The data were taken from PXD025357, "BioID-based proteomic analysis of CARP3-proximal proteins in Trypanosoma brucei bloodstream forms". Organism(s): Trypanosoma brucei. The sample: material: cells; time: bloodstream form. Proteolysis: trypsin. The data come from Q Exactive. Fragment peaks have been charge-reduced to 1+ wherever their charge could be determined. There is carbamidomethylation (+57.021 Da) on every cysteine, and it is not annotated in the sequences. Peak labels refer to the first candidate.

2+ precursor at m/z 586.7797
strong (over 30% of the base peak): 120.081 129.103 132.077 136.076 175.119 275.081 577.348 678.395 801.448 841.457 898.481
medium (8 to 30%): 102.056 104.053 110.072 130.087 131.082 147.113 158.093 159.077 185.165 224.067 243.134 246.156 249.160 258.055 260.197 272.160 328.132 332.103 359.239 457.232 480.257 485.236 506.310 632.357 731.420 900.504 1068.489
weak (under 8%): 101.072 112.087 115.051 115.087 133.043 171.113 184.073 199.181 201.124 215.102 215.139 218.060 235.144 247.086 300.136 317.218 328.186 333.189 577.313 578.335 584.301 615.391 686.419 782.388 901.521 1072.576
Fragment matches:
898.481,y8
678.395,y6
120.081,immonium F
136.076,immonium Y
175.119,y1
275.081,b2
577.348,y5
841.457,y7
506.310,y4
332.103,b3
246.156,y2
158.093,y1-NH3
359.239,y3
258.055,b2-NH3
133.043,immonium C(cam)
247.086,a2
218.060,int(CG)
112.087,immonium R-NH3
Peptide matches:
#1 NCGYTAFIAR: 99%
Modified residues: only the fixed ones; Calculated monoisotopic mass: 1171.5444 Da; Error: +0.4 ppm; Protein match: FACT complex subunit (Tb03.5L5.860, Q580R3); Species: Trypanosoma brucei